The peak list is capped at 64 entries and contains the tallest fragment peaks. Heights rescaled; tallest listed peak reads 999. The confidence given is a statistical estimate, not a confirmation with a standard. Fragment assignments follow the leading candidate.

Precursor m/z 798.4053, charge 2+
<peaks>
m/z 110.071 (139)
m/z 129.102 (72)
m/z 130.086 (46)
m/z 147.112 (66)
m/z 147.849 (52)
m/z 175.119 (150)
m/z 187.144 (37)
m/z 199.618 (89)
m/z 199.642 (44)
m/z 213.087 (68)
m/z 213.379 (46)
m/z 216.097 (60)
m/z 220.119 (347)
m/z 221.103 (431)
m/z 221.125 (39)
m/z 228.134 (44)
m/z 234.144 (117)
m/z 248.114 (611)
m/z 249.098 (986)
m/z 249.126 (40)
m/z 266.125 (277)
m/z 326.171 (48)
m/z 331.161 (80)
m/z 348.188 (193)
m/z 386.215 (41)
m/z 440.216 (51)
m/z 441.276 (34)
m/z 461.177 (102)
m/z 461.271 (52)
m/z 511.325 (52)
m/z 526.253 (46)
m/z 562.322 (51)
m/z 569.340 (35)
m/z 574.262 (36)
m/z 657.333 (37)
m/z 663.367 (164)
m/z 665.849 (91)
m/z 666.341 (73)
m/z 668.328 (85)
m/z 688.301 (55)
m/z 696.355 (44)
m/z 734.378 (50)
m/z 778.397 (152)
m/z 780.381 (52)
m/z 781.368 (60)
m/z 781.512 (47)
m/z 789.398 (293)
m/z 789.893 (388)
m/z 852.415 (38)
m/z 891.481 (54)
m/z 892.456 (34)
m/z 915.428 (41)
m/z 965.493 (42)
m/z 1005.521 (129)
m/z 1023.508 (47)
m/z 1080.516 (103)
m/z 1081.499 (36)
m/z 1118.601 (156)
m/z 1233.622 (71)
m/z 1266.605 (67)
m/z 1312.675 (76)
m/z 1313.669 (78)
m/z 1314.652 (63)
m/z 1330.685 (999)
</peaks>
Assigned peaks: 147.11 [y1]; 234.14 [y2]; 348.19 [y3]; 461.27 [y4]; 562.32 [y5]; 663.37 [y6]; 778.40 [y7]; 891.48 [y8]; 1005.52 [y9]; 1118.60 [y10]; 1233.62 [y11]; 1330.69 [y12]; 665.85 [y12++]; 734.38 [y13++]; 266.13 [b2]; 129.10 [y1-H2O]; 130.09 [y1-NH3]; 331.16 [y3-NH3]; 1312.68 [y12-H2O]; 1313.67 [y12-NH3]; 657.33 [y12-NH3++]; 248.11 [b2-H2O]; 249.10 [b2-NH3]; 461.18 [b4-NH3]; 574.26 [b5-NH3]; 688.30 [b6-NH3]; 915.43 [b8-H2O]; 789.40 [precursor-H2O++]; 789.89 [precursor-NH3++]; 213.09 [PD internal]; 228.13 [LN internal]; 326.17 [PDL internal]; 440.22 [PDLN internal]; 668.33 [PDLNLD internal]; 110.07 [imm H]
Candidate sequences:
#1 QHPDLNLDTTINSK (99%)
Formula: C67H110N20O25 | Theoretical neutral mass: 1594.7951 Da | Bond coverage: 13 of 13 | Precursor neutral mass: 1594.796 Da

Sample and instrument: Organism of origin: Maribacter sp. MAR_2009_72. The sample: strain: MAR_2009_72 (DSM 29384); material: cells; medium: HaHa_100V with 0.3 g/L casamino acids; treatment: galactose; dose: 2 g/L; time: harvest at OD600 0.25. Protease: trypsin. Data were collected with HCD fragmentation on Q Exactive HF.